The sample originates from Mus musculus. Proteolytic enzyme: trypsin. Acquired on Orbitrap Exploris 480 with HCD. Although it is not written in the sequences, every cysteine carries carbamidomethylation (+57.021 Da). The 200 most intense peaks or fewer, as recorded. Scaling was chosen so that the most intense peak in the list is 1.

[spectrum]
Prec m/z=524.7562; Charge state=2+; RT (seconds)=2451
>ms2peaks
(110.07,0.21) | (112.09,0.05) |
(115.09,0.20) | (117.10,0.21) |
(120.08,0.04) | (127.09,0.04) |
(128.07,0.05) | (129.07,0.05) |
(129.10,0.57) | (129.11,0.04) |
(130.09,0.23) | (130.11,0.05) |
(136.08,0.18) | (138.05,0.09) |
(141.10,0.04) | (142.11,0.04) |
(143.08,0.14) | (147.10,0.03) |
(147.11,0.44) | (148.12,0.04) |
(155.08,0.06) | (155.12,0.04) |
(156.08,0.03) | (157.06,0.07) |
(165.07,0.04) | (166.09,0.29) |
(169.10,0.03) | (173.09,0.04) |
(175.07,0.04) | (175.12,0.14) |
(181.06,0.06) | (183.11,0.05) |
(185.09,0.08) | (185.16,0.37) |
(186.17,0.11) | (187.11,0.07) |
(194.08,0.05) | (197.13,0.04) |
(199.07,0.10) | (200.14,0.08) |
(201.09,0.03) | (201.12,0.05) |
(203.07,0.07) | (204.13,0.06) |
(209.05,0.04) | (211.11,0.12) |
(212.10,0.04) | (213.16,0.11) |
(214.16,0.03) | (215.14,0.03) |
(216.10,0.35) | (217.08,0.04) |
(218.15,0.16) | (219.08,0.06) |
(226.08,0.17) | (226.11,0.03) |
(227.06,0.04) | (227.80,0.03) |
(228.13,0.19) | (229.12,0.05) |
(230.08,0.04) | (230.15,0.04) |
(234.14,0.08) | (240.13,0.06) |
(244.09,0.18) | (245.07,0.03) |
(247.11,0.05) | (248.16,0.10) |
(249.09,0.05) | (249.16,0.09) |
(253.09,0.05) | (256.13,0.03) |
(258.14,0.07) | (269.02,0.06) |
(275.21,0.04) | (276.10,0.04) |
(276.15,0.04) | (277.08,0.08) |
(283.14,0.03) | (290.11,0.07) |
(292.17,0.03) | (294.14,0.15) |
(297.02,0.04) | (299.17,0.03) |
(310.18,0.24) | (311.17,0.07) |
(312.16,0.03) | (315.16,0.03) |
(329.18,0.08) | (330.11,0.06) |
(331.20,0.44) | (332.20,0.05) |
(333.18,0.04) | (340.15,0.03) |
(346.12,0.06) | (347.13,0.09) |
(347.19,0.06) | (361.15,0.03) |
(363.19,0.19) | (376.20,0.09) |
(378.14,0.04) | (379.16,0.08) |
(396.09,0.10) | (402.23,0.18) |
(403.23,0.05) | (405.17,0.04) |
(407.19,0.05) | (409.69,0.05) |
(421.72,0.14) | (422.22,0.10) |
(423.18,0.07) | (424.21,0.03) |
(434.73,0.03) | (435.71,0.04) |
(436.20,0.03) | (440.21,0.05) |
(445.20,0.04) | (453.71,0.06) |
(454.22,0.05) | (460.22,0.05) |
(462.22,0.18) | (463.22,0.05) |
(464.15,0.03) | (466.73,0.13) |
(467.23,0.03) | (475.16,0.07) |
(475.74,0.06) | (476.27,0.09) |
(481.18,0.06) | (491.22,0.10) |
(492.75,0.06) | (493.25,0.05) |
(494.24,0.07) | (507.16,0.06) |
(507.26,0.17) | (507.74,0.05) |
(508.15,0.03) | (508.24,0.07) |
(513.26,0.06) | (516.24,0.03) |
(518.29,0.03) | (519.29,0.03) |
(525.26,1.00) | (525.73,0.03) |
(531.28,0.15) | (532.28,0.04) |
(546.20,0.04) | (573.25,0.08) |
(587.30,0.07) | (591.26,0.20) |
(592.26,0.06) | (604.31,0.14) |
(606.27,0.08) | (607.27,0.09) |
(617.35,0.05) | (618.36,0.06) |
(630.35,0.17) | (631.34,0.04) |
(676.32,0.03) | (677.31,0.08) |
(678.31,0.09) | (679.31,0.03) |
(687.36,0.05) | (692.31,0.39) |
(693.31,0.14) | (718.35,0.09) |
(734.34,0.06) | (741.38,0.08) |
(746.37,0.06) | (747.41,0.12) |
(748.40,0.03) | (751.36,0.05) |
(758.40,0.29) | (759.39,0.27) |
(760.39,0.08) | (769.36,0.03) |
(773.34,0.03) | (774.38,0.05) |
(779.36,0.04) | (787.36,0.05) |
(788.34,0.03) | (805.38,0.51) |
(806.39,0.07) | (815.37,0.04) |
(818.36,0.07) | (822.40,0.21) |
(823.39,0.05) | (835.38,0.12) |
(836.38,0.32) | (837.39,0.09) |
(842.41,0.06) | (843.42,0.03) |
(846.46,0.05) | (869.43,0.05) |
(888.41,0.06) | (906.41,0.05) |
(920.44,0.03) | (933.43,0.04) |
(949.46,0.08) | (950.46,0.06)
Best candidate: AAM[Oxidation]EVEAPSK
Match confidence: good, 90%
Mods: oxidation on M3
Calculated mass: 1047.4907 Da
Precursor mass error: +6.8 ppm
Backbone bonds with an ion: 8 of 9
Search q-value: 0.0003
Order taken from the database: none
Fragment matches: 115.09 [a2]; 129.10 [y1-18]; 130.09 [y1-17]; 130.11 [y1-18 isotope]; 143.08 [b2]; 147.11 [y1]; 148.12 [y1 isotope]; 234.14 [y2]; 256.13 [internal APS]; 290.11 [b3]; 331.20 [y3]; 402.23 [y4]; 403.23 [y4 isotope]; 421.72 [y8-64^2]; 422.22 [y8-64^2 isotope]; 445.20 [y8-17^2]; 453.71 [y8^2]; 492.75 [precursor-64^2]; 493.25 [precursor-64^2 isotope]; 513.26 [y5-18]; 516.24 [precursor-17^2]; 531.28 [y5]; 630.35 [y6]; 741.38 [y7-18]; 751.36 [b8-64]; 759.39 [y7]; 760.39 [y7 isotope]; 787.36 [a8]; 815.37 [b8]; 888.41 [y8-18]; 906.41 [y8]
Further peaks fit a co-eluting peptide: VLGTAGSEEGK/2 at m/z 524.27, with 204.13 [y2]; 213.16 [b2]; 333.18 [y3]; 462.22 [y4]; 606.27 [y6]; 677.31 [y7]; 835.38 [y9]